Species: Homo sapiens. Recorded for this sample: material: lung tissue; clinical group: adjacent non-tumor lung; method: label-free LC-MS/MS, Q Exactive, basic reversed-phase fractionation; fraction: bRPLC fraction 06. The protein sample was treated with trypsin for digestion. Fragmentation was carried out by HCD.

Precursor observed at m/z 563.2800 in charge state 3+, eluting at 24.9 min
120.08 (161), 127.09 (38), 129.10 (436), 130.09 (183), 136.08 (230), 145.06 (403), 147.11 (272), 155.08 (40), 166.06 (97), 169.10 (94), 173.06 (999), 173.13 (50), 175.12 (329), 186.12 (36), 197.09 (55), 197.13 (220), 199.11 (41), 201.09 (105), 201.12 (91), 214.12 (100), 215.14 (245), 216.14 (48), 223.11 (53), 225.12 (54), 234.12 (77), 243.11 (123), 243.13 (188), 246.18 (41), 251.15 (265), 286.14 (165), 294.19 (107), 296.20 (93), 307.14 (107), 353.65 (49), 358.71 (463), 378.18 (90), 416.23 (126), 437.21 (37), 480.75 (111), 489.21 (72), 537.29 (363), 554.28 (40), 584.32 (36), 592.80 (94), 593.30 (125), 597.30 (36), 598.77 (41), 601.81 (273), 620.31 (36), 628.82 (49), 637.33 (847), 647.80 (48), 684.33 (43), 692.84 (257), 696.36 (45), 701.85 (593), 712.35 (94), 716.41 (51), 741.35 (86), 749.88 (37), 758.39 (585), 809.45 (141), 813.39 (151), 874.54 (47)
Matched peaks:
y1	175.12
y4++	294.19
y5	716.41
y5++	358.71
y6++	416.23
y7++	480.75
y8++	537.29
y9++	601.81
y10++	637.33
y11++	701.85
y12++	758.39
b1	173.06
b2	286.14
y9-H2O++	592.80
y10-NH3++	628.82
y11-H2O++	692.84
y12-NH3++	749.88
b11-H2O++	684.33
a1	145.06
int EA	201.09
int LE-CO	215.14
int LE-H2O	225.12
int LE	243.13
y9-H2O++ isotope	593.30
Possible sequences:
1. [Carbamyl]-ELEAELEDERKQR	almost certain
Modifications: carbamylation on the N-terminus; Molecular formula: C68H114N22O28; Theoretical neutral mass: 1686.8173 Da; Mass error: +0.5 ppm; Matched intensity: 62%; Cleavages seen: 10 of 12; From protein: Myosin-10 (MYH10, P35580); Protein positions: 1600-1612; Order not shown by the fragments: R10-Q12